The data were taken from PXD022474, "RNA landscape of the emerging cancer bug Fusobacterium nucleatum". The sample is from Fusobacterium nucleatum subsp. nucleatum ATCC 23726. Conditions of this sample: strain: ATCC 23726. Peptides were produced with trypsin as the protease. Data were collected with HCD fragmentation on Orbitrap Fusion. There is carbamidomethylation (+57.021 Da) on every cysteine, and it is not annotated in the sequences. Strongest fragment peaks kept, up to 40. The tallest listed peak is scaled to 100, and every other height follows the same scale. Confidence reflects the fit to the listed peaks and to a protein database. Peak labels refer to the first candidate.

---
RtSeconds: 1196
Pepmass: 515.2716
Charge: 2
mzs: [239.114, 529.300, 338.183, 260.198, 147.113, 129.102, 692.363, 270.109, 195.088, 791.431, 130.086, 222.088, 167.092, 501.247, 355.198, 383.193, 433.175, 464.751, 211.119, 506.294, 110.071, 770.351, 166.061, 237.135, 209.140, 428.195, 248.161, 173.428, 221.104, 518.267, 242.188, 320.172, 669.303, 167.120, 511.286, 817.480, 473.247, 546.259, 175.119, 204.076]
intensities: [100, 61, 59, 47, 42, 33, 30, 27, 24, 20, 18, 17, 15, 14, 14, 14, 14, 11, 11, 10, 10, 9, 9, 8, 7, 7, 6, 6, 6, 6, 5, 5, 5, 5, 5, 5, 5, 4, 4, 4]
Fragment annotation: imm(H) at 110.071 | y1-H2O at 129.102 | y1-NH3 at 130.086 | y1 at 147.113 | int HV-CO at 209.140 | a2 at 211.119 | b2-H2O at 221.104 | int HV at 237.135 | b2 at 239.114 | y2-H2O at 242.188 | y2 at 260.198 | int PGD at 270.109 | b3-H2O at 320.172 | b3 at 338.183 | int PGDI at 383.193 | int YPGD at 433.175 | y8²⁺ at 464.751 | b4 at 501.247 | y5-H2O at 511.286 | y5 at 529.300 | y6 at 692.363 | b7 at 770.351 | y7 at 791.431
Leading candidate: THVYPGDIK (0.99)
Modified residues: none | Chemical formula: C47H72N12O14 | Measured neutral mass: 1028.529 Da | Order not fixed by the main ion series: P5-D7